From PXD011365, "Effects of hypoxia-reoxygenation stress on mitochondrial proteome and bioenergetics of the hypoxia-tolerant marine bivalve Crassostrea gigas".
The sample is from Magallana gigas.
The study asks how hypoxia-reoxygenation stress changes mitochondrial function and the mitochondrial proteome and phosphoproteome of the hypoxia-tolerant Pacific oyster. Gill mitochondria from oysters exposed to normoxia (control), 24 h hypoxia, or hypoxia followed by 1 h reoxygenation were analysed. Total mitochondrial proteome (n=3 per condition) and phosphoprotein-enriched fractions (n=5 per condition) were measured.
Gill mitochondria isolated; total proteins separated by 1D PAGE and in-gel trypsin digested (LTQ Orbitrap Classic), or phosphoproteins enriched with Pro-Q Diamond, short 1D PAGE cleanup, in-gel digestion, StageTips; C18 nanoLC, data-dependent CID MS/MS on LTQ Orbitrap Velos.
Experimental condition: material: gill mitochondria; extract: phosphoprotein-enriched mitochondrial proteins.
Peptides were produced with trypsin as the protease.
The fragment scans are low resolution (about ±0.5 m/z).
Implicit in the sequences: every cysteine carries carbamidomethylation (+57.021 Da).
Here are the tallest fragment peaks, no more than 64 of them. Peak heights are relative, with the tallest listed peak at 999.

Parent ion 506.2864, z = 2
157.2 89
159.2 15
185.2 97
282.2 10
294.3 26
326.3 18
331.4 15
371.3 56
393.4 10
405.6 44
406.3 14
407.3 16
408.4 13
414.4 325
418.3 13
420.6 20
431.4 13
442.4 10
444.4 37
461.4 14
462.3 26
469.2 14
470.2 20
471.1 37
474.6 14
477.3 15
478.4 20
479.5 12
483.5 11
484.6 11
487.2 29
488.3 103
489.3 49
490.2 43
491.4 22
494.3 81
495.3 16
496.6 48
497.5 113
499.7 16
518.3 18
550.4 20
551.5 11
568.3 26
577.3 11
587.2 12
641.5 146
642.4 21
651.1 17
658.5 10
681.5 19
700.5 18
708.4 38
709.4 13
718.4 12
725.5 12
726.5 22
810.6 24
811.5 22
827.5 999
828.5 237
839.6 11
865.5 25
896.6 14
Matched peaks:
294.3: y2 +FK
494.3: y4 +SI
641.5: y5 +F
827.5: y6 +W
414.4: y6++
471.1: y7++ +I
185.2: b2 +AI
371.3: b3 +W
865.5: b7
810.6: y6-NH3
157.2: a2
497.5: prec-H2O++
495.3: y4 M+1
642.4: y5 M+1
828.5: y6 M+1
Leading candidate: AIWFSIFK
Estimated confidence: confident
Modifications: none
Monoisotopic mass: 1010.5589 Da
Mass error: -0.7 ppm
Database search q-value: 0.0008
Order taken from the database: S5-I6